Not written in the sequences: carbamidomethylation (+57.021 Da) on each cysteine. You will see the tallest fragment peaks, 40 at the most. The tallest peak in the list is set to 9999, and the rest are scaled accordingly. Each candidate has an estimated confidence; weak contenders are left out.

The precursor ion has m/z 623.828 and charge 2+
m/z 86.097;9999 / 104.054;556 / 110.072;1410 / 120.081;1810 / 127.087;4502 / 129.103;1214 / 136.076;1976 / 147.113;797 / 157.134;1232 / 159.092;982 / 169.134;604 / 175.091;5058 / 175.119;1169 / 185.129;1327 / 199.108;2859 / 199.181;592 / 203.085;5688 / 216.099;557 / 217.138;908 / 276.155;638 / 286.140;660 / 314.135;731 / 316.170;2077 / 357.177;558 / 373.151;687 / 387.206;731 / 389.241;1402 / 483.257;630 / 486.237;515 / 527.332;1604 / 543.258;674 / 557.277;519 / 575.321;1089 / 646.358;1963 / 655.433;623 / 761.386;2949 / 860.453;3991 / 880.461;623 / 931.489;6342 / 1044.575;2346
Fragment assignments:
86.097 immonium L/I
104.054 immonium M
129.103 y1-H2O
147.113 y1
157.134 int IA-CO
159.092 immonium W
175.091 a2
185.129 int IA
203.085 b2
276.155 y2
286.140 int AVD
316.170 b3
357.177 int AVDA
373.151 int DAW
387.206 b4
389.241 y3
486.237 int DAWL
575.321 y4
646.358 y5
761.386 y6
860.453 y7
931.489 y8
1044.575 y9
What it could be:
1. AMIAVDAWLEK 99%
Molecular formula: C57H91N13O16S
Calculated monoisotopic mass: 1245.6427 Da
Intensity explained: 71%
Backbone bonds with an ion: 9 of 10
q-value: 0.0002
Precursor neutral mass: 1245.641 Da
Residues whose order the peaks leave open: A1-M2

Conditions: organism=Enterobacter cloacae. The peptides come from proteins digested with trypsin. Analysis was carried out on Q Exactive Plus. Fragment peaks have been charge-reduced to 1+ wherever their charge could be determined.